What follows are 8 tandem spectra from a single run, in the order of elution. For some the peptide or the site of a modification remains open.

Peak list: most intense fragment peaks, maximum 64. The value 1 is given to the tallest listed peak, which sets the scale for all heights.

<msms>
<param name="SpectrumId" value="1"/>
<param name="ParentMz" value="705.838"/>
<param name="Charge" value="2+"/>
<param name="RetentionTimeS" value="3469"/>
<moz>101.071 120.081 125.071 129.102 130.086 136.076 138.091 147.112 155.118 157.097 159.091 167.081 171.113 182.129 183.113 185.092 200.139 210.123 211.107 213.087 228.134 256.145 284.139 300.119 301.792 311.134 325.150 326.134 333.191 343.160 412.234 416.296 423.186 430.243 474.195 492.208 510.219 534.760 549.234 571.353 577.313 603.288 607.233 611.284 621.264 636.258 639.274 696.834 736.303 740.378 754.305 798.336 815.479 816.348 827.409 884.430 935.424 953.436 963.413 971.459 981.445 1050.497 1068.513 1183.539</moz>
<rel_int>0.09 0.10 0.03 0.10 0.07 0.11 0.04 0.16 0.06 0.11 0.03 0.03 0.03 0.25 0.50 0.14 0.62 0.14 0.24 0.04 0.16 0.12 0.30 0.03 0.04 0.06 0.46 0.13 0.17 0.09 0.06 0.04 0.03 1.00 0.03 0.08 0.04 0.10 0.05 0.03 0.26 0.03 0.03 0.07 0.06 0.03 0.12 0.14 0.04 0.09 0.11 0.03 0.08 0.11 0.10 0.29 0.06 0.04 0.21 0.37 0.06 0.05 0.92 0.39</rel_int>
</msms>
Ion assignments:
ion	m/z
y3	430.243
y9	1068.513
a2	200.139
b3-H2O	325.150
y10	1183.539
y8	971.459
int(PW)	284.139
y7	884.430
y4	577.313
b2-NH3	211.107
b9-H2O	963.413
y2	333.191
b2	228.134
y1	147.112
parent-H2O²⁺	696.834
b2-H2O	210.123
int(PS)	185.092
b3-NH3	326.134
int(PW-CO)	256.145
int(PSGSYF)	639.274
immonium Y	136.076
b8-H2O	816.348
int(PS-CO)	157.097
y1-H2O	129.102
y9²⁺	534.760
y6	827.409
immonium F	120.081
a1	101.071
y5	740.378
b3	343.160
int(PSGSY)	492.208
y1-NH3	130.086
y3-H2O	412.234
y9-H2O	1050.497
int(DP)	213.087
b5-NH3	510.219
immonium W	159.091
b4-NH3	423.186
int(PS-H2O)	167.081
int(DPS)	300.119
Best candidate: QVDPSGSYFPWK
Reliability: high, 99%
Chemical formula: C67H91N15O19; Explained intensity: 81%; Bond coverage: 10 of 11; Protein's organism: Sordaria macrospora

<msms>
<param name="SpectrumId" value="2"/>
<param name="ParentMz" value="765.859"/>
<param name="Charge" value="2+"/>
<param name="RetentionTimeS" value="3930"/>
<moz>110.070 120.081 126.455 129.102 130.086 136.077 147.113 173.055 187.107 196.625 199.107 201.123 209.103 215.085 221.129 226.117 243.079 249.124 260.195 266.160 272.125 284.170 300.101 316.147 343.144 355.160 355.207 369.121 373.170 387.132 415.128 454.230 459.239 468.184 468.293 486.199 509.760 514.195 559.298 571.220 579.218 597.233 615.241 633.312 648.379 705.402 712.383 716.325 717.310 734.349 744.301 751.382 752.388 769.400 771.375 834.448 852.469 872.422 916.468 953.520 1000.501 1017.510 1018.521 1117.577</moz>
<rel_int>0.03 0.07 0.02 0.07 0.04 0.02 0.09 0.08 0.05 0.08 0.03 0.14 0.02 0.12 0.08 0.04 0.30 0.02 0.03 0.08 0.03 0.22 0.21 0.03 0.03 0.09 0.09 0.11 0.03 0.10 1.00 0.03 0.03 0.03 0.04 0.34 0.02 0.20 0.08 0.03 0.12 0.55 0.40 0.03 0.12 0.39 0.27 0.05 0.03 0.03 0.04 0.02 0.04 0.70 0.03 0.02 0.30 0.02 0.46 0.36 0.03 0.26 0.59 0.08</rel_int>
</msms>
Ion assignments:
ion	m/z
b4	415.128
y7	769.400
b6-H2O	597.233
y8	916.468
b6	615.241
y7-CH4SO	705.402
y9-CH4SO	953.520
a5	486.199
y8-CH4SO	852.469
b2	243.079
y6	712.383
y9	1017.510
y2	284.170
b3	300.101
b5	514.195
int(VT)	201.123
a2	215.085
y6-CH4SO	648.379
a4	387.132
y3	355.207
y1	147.113
int(TF-CO)	221.129
y2-H2O	266.160
int(GD)	173.055
immonium F	120.081
y1-H2O	129.102
y1-NH3	130.086
b7-H2O	744.301
y4	468.293
int(GDVT)	373.170
int(DVT)	316.147
immonium H	110.070
int(VGD)	272.125
int(AH)	209.103
int(TF)	249.124
Best candidate: C(pyrocam)VGDVTFGPM(ox)LAHK
Reliability: medium, 70%

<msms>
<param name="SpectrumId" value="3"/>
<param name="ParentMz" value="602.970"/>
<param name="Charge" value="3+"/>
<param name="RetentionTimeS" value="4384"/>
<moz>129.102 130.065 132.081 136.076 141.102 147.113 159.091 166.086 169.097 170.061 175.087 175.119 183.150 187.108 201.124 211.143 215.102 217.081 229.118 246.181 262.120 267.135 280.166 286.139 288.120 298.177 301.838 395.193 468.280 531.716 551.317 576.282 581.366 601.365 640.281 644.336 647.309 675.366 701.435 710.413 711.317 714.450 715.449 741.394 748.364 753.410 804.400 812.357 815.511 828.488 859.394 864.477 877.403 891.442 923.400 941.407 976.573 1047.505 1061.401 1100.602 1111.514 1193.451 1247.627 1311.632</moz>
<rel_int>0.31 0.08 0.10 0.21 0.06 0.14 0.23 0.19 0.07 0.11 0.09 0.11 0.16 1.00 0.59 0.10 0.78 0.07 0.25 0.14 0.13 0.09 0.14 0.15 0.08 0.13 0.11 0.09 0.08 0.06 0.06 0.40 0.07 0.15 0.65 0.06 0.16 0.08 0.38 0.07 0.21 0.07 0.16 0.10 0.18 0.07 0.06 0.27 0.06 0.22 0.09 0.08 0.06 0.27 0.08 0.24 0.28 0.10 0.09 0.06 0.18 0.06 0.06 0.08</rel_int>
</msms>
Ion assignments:
ion	m/z
a2	187.108
b2	215.102
y6	640.281
y6-CH4SO	576.282
y1-H2O	129.102
y8	812.357
y9	941.407
y7	711.317
y11	1111.514
y8-CH4SO	748.364
y13-H2O²⁺	647.309
b3	286.139
y1	147.113
int(PLS-H2O)	280.166
int(PLS)	298.177
y3	395.193
int(PLSLG)	468.280
y13	1311.632
y9-H2O	923.400
int(PLSLGI)	581.366
b8	753.410
y13-CH4SO	1247.627
y9-CH4SO	877.403
Best candidate: DVAPLSLGIETAGGMM(ox)TK
Reliability: fairly high, 90%
Other candidates: DVAPLSLGIETAGGM(ox)MTK [very low, 10%]
Same sequence; the site is what is uncertain.
Chemical formula: C76H131N19O27S2; Explained intensity: 50%; Bond coverage: 11 of 17; Protein's organism: Sordaria macrospora

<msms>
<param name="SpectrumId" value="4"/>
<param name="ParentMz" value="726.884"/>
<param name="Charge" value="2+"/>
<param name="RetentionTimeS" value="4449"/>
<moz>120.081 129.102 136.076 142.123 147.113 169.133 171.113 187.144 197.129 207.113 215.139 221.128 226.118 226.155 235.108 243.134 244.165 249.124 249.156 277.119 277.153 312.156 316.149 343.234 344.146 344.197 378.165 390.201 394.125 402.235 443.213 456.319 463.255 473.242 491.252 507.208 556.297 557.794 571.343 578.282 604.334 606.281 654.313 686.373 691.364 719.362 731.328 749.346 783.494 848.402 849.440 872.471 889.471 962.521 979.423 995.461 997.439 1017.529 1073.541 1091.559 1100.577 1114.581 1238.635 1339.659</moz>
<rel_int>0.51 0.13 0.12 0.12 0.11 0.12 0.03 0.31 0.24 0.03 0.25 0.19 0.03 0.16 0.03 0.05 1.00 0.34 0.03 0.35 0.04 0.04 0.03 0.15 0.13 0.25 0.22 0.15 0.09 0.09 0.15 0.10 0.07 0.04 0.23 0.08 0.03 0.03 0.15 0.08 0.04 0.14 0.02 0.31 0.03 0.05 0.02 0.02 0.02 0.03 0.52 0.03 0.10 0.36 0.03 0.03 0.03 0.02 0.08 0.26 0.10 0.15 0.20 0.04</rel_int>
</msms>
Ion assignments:
ion	m/z
y2	244.165
y7	849.440
immonium F	120.081
y8	962.521
int(FE)	277.119
int(TF)	249.124
a2	187.144
y6	686.373
y9	1091.559
b2	215.139
b3-H2O	344.197
b2-H2O	197.129
b4	491.252
int(TFE)	378.165
y10	1238.635
int(TF-CO)	221.128
y2-H2O	226.155
y5	571.343
int(FEL)	390.201
int(N(deam)DIV)	443.213
y3	343.234
int(N(deam)DI)	344.146
y1-H2O	129.102
immonium Y	136.076
y1	147.113
y4	456.319
int(YN(deam)D)	394.125
y9-H2O	1073.541
int(LYN(deam)D)	507.208
a4	463.255
int(EL)	243.134
int(LY)	277.153
b4-H2O	473.242
b5	604.334
b8	997.439
Best candidate: ITFELYN(deam)DIVPK
Reliability: high, 99%
Chemical formula: C69H105N13O21; Explained intensity: 83%; Bond coverage: 10 of 11; Protein's organism: Sordaria macrospora

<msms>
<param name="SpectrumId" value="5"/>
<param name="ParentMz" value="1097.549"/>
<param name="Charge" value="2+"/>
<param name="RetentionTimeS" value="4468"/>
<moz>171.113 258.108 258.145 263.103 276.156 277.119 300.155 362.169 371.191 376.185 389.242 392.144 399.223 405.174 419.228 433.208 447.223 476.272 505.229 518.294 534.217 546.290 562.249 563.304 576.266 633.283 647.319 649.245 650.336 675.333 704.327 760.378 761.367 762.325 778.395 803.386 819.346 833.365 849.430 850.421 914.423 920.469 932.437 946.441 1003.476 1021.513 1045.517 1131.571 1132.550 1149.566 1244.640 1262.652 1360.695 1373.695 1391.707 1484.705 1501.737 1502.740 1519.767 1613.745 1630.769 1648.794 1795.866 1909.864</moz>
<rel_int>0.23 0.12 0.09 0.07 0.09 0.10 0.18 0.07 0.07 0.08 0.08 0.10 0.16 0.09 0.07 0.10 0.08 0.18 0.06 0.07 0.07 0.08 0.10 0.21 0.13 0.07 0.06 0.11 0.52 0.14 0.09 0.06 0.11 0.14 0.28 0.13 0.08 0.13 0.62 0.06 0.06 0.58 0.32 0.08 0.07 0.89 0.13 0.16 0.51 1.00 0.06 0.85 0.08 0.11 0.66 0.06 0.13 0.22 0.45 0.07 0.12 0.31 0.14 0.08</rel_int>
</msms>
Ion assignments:
ion	m/z
y11	1149.566
y10	1021.513
y12	1262.652
y13	1391.707
y8	849.430
y9	920.469
y6	650.336
y11-NH3	1132.550
y14	1519.767
b8	932.437
y15	1648.794
y7	778.395
b2	171.113
y14-NH3	1502.740
y5	563.304
int(ALD)	300.155
y4	476.272
b4	399.223
y11-H2O	1131.571
b6	675.333
y16	1795.866
b9	1045.517
y14-H2O	1501.737
b7	803.386
int(EQ)	258.108
y7-NH3	761.367
y13-H2O	1373.695
int(FE)	277.119
int(DFE)	392.144
int(FEQ)	405.174
y2	276.156
y2-H2O	258.145
y3	389.242
b5	546.290
int(LDF)	376.185
int(ALDF)	447.223
int(DF)	263.103
int(QEI)	371.191
int(FEQE)	534.217
y18-H2O²⁺	1003.476
a5	518.294
b8-H2O	914.423
int(LDFE)	505.229
y14²⁺	760.378
y12-H2O	1244.640
Best candidate: VALDFEQEIQTAAQSSSLEK
Reliability: high, 99%
Chemical formula: C94H152N24O36; Explained intensity: 86%; Bond coverage: 16 of 19

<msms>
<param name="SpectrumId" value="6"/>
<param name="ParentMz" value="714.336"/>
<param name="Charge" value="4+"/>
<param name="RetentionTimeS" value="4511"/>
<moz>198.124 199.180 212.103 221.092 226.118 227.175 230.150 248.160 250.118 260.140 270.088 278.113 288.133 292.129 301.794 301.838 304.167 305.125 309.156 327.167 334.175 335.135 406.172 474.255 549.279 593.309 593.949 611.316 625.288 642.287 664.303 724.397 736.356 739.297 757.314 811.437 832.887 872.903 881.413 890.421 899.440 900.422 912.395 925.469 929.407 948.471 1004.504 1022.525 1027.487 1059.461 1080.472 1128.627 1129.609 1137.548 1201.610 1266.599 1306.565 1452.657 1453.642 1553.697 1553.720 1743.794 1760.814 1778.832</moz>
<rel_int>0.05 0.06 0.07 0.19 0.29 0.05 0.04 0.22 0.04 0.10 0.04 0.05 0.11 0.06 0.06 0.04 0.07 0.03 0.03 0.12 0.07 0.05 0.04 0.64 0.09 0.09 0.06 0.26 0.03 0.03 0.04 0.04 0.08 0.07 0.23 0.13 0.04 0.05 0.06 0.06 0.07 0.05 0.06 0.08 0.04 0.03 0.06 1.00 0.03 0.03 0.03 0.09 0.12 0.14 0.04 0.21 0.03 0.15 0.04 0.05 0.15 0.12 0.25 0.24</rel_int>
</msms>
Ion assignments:
ion	m/z
y9	1022.525
y4	474.255
int(PQ)	226.118
y5	611.316
y15-H2O	1760.814
y15	1778.832
int(PQTWED)	757.314
y2	248.160
y11	1266.599
b2	221.092
y13	1553.720
y12	1452.657
y10	1137.548
y7	811.437
int(PQT)	327.167
int(TW)	288.133
int(TW-CO)	260.140
y5-H2O	593.309
int(PNSIH)	549.279
y8	925.469
int(PN)	212.103
int(LW(kyn))	304.167
b3	334.175
int(YGA)	292.129
y15-NH3²⁺	881.413
y9-H2O	1004.504
b8-NH3	912.395
int(NYG)	335.135
int(PQ-CO)	198.124
int(NY)	278.113
int(NY-CO)	250.118
int(NYGA)	406.172
y14-NH3²⁺	832.887
y6	724.397
y2-H2O	230.150
b8	929.407
y18²⁺	1027.487
b9-NH3	1059.461
int(PQT-H2O)	309.156
int(PQTWE)	642.287
y11-NH3²⁺	625.288
int(W(kyn)N)	305.125
Best candidate: GYLW(kyn)NYGAFPQTWEDPNSIHPETK
Reliability: fairly high, 85%
Chemical formula: C132H180N32O40; Explained intensity: 82%; Bond coverage: 16 of 23; Protein's organism: Sordaria macrospora

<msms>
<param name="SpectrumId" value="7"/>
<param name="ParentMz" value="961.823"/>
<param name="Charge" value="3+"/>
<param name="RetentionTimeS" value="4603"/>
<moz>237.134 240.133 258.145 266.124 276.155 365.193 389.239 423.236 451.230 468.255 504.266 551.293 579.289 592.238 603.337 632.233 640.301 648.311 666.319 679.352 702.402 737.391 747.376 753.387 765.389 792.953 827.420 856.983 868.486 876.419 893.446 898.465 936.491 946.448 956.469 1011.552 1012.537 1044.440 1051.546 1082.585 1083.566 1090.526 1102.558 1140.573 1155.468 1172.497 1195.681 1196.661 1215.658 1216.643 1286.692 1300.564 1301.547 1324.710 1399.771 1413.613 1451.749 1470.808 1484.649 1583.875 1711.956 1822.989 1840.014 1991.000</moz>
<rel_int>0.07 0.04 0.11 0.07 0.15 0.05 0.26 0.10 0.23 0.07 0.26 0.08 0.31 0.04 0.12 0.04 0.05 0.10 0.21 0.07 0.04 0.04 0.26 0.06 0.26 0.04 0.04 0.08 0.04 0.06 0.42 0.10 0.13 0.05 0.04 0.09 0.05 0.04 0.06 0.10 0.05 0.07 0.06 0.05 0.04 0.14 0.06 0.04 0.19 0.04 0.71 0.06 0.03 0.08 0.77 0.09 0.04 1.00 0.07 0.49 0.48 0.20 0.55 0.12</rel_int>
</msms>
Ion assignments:
ion	m/z
y13	1470.808
y12	1399.771
y11	1286.692
y16	1840.014
y15	1711.956
b8	893.446
b5	579.289
y4	504.266
y3	389.239
b7-H2O	747.376
b7	765.389
b4	451.230
b6	666.319
y16-NH3	1822.989
y10	1215.658
y2	276.155
b10	1172.497
y5	603.337
y17	1991.000
y2-H2O	258.145
a4	423.236
b6-H2O	648.311
a5	551.293
int(HQ)	266.124
int(VH)	237.134
b11	1300.564
b8-NH3	876.419
int(VHQ)	365.193
y6	702.402
b9	1044.440
b10-NH3	1155.468
a7	737.391
Best candidate: VDVHQSVQC(triox)QQLALALRDEVVDLEK
Reliability: fairly high, 90%
Chemical formula: C121H203N35O44S; Explained intensity: 76%; Bond coverage: 17 of 24; Protein's organism: Sordaria macrospora

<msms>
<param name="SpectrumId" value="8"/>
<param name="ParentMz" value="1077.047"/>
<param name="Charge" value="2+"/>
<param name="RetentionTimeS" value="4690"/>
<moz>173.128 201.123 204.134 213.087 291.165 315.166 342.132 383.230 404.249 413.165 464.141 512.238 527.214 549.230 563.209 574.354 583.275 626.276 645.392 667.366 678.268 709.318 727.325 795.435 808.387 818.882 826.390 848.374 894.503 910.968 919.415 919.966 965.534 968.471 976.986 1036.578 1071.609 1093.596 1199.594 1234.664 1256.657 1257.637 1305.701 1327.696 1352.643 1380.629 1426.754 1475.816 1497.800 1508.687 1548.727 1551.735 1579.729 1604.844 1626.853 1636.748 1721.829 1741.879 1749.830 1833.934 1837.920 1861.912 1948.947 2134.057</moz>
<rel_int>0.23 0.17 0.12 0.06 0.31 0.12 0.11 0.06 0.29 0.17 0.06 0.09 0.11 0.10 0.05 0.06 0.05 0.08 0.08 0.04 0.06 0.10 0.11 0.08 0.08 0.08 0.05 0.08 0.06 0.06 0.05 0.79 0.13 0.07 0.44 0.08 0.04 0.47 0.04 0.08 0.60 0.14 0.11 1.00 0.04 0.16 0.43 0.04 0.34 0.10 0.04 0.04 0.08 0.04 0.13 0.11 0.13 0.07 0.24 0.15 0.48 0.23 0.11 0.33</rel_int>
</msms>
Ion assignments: no assignments
Best candidate: unassigned

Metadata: Sample organism: Sordaria macrospora. The sample: strain: R19027 (wild type); genotype: wild type; genome: PRJNA391581; material: mycelium; time: 7 days; medium: BMM liquid medium; method: trypsin digestion, pH 8. enzyme=trypsin.